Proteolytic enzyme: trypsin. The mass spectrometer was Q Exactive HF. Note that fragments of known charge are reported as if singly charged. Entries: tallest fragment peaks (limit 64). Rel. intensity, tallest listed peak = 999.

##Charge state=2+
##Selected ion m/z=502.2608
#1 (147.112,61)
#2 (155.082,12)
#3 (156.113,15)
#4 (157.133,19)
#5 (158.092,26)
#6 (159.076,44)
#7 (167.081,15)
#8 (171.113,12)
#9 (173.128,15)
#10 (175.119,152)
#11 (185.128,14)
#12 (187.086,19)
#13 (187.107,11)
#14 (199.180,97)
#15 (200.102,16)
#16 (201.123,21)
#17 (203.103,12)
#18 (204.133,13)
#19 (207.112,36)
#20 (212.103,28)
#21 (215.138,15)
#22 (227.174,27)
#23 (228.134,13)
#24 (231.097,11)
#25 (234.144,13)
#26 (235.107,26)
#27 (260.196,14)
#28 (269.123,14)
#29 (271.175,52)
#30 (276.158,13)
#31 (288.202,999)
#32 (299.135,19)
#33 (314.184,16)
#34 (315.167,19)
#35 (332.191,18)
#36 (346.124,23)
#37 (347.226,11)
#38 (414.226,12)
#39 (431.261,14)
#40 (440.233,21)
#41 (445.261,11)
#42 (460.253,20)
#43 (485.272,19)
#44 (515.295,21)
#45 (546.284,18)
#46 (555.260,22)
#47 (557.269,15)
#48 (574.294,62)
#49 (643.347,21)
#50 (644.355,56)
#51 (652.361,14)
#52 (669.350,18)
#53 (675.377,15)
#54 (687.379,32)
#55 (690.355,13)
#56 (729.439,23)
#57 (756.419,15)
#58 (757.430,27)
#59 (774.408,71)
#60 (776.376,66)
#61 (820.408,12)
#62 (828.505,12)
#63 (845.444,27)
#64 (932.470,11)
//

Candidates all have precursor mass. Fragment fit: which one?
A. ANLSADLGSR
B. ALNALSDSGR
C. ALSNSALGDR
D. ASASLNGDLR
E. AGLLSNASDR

The answer is ASASLNGDLR, option D.

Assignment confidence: 99%
Annotation: 175.119: y1, 288.202: y2, 460.253: y4, 574.294: y5, 687.379: y6, 774.408: y7, 845.444: y8, 932.470: y9, 159.076: b2, 158.092: y1-NH3, 271.175: y2-NH3, 557.269: y5-NH3, 414.226: y8-H2O^2+, 212.103: b3-H2O, 299.135: b4-H2O, 173.128: int. SL-CO, 201.123: int. SL, 228.134: int. LN, 315.167: int. SLN